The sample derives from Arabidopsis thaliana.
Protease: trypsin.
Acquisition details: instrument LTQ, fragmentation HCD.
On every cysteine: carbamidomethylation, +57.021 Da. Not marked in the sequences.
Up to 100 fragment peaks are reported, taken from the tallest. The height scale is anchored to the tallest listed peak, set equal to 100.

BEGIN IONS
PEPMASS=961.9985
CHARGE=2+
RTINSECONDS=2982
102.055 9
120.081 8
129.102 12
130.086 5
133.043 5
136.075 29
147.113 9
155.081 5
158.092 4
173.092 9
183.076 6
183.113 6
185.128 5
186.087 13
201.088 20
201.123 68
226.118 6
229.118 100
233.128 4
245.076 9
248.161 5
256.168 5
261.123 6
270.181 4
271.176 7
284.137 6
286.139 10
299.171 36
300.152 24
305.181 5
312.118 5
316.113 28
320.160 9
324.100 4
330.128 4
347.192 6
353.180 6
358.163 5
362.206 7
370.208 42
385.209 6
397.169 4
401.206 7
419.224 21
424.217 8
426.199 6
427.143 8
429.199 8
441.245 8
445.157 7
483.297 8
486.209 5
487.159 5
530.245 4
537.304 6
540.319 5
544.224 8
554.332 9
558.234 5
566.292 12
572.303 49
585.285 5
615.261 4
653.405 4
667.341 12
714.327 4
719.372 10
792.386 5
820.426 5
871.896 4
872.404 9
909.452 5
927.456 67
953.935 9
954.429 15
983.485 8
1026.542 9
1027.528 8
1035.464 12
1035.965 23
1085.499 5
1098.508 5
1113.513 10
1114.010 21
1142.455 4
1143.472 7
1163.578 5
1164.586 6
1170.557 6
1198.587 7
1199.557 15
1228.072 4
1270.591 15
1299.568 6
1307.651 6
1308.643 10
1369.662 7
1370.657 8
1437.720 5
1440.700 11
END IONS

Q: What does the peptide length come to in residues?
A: 18 residues in total.

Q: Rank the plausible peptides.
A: NALAIAVATDYTFPQAEK [0.99]

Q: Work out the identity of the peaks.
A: 102.055 [imm(E)] | 120.081 [imm(F)] | 129.102 [y1-H2O] | 130.086 [y1-NH3] | 136.075 [imm(Y)] | 147.113 [y1] | 158.092 [a2] | 186.087 [b2] | 271.176 [a3] | 299.171 [b3] | 347.192 [y3] | 353.180 [b4-NH3] | 370.208 [b4] | 426.199 [int(PQAE)] | 483.297 [b5] | 537.304 [b6-NH3] | 554.332 [b6] | 572.303 [y5] | 719.372 [y6] | 820.426 [y7] | 983.485 [y8] | 1098.508 [y9] | 1199.557 [y10] | 1270.591 [y11] | 1369.662 [y12] | 1370.657 [y12+i] | 1440.700 [y13]

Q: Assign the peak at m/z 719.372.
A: m/z 719.372 is labelled y6, which refers to the last 6 residues (FPQAEK), charge 1+.

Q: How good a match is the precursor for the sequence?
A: The error is +2.0 ppm relative to the theoretical m/z of 961.9965.